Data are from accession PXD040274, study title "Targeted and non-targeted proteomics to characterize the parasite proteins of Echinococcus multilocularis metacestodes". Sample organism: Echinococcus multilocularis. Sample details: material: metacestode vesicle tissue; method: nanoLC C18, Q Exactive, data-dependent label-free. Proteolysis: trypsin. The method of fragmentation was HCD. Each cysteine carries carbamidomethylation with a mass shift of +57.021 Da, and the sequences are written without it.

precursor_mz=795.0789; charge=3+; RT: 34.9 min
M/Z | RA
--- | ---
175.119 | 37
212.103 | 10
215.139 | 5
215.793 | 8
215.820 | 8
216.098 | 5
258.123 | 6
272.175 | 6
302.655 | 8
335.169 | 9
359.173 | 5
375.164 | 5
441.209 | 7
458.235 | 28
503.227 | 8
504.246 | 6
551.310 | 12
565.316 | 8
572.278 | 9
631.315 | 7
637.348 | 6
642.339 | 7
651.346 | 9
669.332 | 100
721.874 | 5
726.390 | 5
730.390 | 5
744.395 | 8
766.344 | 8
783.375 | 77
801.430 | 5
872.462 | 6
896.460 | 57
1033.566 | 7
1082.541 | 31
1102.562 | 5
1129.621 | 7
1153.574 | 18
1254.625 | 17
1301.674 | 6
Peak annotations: {"175.119": "y1", "458.235": "y4", "572.278": "y5", "669.332": "y6", "335.169": "y6²⁺", "783.375": "y7", "896.460": "y8", "1082.541": "y9", "1153.574": "y10", "1254.625": "y11", "503.227": "b4", "631.315": "b5", "872.462": "b7", "1301.674": "b12", "651.346": "b12²⁺", "441.209": "y4-NH3", "766.344": "y7-NH3", "726.390": "b6-H2O", "642.339": "b12-H2O²⁺", "212.103": "int. NP", "215.139": "int. IT", "216.098": "int. QS", "258.123": "int. AW", "359.173": "int. TAW"}
Sequence: KVCDKLQSGITAWLNPNPADR
Conf.: very strong
Modified residues: only the fixed ones; Theoretical neutral mass: 2382.2114 Da; Cleavages seen: 12 of 20; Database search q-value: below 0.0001; Taxon: Echinococcus multilocularis; Neutral mass: 2382.215 Da; Stretches of unproven order: K1-D4, L6-Q7, S8-I10, P18-D20